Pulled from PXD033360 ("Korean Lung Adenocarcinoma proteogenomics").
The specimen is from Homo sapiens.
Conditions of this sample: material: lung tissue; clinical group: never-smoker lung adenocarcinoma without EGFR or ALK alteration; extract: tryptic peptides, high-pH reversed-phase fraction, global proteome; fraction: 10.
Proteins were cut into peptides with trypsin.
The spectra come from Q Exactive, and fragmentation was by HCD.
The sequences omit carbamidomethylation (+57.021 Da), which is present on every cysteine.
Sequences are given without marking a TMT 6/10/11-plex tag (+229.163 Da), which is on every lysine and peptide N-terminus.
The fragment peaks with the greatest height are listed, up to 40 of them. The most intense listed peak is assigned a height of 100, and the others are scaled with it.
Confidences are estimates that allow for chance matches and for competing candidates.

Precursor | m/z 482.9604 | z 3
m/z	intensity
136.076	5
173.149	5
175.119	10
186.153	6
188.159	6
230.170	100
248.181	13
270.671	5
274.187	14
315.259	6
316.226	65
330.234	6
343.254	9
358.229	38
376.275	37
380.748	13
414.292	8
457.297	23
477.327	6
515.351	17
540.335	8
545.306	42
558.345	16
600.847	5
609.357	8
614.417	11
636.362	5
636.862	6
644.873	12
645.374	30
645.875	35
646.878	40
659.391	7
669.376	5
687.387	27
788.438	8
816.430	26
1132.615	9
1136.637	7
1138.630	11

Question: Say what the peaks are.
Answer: 376.275 is y(1), 316.226 is y(3)(2+), 380.748 is y(4)(2+), 358.229 is b(1), 457.297 is b(2), 558.345 is b(3), 687.387 is b(4), 816.430 is b(5), 515.351 is y(2)-NH3, 614.417 is y(3)-NH3, 540.335 is b(3)-H2O, 669.376 is b(4)-H2O, 330.234 is a(1), 659.391 is a(4), 788.438 is a(5), 230.170 is intact tag

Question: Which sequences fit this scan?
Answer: QVTEEVRK
Reliability: 0.99

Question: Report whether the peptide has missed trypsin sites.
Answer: It contains 1, located after R7.